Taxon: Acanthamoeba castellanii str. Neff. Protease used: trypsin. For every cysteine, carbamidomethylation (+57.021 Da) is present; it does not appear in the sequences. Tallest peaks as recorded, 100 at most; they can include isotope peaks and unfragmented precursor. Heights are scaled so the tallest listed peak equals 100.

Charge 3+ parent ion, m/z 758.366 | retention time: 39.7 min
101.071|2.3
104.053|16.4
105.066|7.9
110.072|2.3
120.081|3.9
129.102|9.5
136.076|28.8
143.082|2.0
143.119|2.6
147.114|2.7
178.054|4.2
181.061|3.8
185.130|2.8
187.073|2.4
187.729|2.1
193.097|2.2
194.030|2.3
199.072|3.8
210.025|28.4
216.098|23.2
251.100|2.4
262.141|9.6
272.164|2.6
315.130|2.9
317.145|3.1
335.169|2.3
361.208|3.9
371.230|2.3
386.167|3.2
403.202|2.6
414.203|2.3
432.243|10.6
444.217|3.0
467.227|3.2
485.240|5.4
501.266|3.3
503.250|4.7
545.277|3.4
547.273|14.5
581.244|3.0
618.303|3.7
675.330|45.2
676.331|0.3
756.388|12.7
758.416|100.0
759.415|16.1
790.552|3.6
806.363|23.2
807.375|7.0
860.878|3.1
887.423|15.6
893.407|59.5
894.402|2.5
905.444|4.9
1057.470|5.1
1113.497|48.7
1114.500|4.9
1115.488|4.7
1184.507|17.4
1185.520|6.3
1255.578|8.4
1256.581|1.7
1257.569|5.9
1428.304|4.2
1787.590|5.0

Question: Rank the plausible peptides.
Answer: SQTSVIASMIAAGYSMGADAVDK, 0.99

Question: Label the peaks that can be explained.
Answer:
* 101.07 = imm Q
* 104.05 = imm M
* 129.10 = y1-H2O
* 136.08 = imm Y
* 143.08 = internal-AA
* 147.11 = y1
* 185.13 = internal-IA
* 187.07 = internal-AD
* 199.07 = b2-NH3
* 216.10 = b2
* 262.14 = y2
* 315.13 = internal-GADA
* 317.15 = b3
* 361.21 = y3
* 371.23 = internal-SVIA
* 386.17 = b4-H2O
* 403.20 = internal-IASM
* 432.24 = y4
* 485.24 = b5-H2O
* 503.25 = b5
* 547.27 = y5
* 618.30 = y6
* 675.33 = y7
* 676.33 = y7 iso1
* 756.39 = b8-H2O
* 806.36 = y8
* 887.42 = b9-H2O
* 893.41 = y9
* 905.44 = b9
* 1113.50 = y11
* 1114.50 = y11 iso1
* 1184.51 = y12
* 1185.52 = y12 iso1
* 1255.58 = y13
* 1256.58 = y13 iso1

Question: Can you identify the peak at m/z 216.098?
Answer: The peak at m/z 216.098 belongs to b2, i.e. the first 2 residues (SQ), charge 1+.